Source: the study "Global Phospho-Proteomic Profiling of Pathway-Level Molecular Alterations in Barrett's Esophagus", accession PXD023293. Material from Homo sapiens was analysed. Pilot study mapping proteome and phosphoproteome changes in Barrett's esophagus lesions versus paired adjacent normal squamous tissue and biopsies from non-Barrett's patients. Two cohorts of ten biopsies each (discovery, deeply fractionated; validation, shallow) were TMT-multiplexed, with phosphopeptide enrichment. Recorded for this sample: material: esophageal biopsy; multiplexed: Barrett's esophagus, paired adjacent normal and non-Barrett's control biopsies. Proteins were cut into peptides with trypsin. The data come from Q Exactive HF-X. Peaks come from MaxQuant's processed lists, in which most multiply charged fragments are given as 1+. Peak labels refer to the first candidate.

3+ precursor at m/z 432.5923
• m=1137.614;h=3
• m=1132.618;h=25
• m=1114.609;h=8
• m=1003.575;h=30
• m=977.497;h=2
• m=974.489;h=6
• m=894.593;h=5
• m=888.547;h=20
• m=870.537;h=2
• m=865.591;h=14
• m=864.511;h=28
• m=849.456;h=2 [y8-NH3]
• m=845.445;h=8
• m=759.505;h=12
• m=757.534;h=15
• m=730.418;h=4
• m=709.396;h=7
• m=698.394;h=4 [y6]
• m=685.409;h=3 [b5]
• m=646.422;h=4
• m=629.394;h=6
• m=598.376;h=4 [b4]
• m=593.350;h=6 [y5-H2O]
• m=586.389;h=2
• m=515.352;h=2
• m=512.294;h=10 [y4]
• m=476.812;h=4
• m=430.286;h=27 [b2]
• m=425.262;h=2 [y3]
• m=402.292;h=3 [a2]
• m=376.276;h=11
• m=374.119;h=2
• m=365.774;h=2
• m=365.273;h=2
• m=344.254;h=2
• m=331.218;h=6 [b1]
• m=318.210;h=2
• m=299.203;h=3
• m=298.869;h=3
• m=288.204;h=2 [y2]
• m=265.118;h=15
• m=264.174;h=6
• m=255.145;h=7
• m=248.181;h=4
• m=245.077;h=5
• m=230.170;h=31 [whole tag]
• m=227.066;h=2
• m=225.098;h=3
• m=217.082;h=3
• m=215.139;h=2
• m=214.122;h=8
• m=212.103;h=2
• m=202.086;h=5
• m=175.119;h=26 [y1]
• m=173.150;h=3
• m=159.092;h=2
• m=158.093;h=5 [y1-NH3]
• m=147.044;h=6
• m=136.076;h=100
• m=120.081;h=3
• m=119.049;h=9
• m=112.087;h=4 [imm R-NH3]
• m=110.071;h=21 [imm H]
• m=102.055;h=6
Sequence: [+229.1629]-TVPASVSHLR
Reliability: high
Theoretical neutral mass: 1294.7560 Da; Precursor mass error: -0.7 ppm; Explained intensity: 27%; Bond coverage: 8 of 9; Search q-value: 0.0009; Source protein: Receptor-type tyrosine-protein phosphatase beta (PTPRB, P23467)